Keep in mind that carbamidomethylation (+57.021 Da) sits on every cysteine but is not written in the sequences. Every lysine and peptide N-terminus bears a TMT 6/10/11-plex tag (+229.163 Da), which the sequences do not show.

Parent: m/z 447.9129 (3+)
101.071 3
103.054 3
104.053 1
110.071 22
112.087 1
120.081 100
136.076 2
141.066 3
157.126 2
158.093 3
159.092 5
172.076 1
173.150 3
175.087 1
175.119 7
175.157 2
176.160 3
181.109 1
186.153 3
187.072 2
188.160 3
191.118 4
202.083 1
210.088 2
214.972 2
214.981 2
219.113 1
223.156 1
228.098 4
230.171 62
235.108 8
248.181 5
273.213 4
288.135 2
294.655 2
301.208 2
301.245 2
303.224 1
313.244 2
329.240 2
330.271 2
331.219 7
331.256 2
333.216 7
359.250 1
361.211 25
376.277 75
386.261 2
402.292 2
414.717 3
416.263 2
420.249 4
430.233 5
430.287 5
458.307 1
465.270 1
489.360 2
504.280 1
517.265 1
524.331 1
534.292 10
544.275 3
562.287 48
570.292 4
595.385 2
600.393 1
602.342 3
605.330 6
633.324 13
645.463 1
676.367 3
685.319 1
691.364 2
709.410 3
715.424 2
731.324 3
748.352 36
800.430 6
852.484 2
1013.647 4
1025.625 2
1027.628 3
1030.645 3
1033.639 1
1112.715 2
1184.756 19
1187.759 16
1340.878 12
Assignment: MSNADFAK (probable)
Chemical formula: C53[13C]8H98N12[15N]2O17S
Monoisotopic mass: 1340.7164 Da
Share of listed intensity explained: 65%
From protein: Spliceosome associated factor 3, U4/U6 recycling protein (SART3, Q15020)
Protein's organism: Homo sapiens
Labelled peaks:
* 104.053 = immonium M
* 120.081 = immonium F
* 187.072 = internal AD
* 191.118 = internal FA-CO
* 202.083 = internal SN
* 219.113 = internal FA
* 230.171 = cleaved tag
* 333.216 = a(1)
* 359.250 = y(1)-NH3
* 361.211 = b(1)
* 376.277 = y(1)
* 420.249 = a(2)
* 430.233 = b(2)-H2O
* 430.287 = y(2)-NH3
* 534.292 = a(3)
* 544.275 = b(3)-H2O
* 562.287 = b(3)
* 605.330 = a(4)
* 633.324 = b(4)
* 709.410 = y(4)
* 731.324 = b(5)-NH3
* 748.352 = b(5)

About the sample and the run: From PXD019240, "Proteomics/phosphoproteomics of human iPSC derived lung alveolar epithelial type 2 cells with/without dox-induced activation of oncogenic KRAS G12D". In terms of species, the sample is from Homo sapiens. Sample details: strain: iPSC line with NKX2-1 GFP and SFTPC tdTomato reporters; material: iPSC-derived alveolar epithelial type 2 cells; genotype: doxycycline-inducible KRAS G12D in AAVS1; extract: whole proteome; tmt mix: doxycycline vs vehicle. Proteolytic enzyme: trypsin. Recorded on Q Exactive HF-X. The software merged each recognised isotope cluster into one peak at charge 1.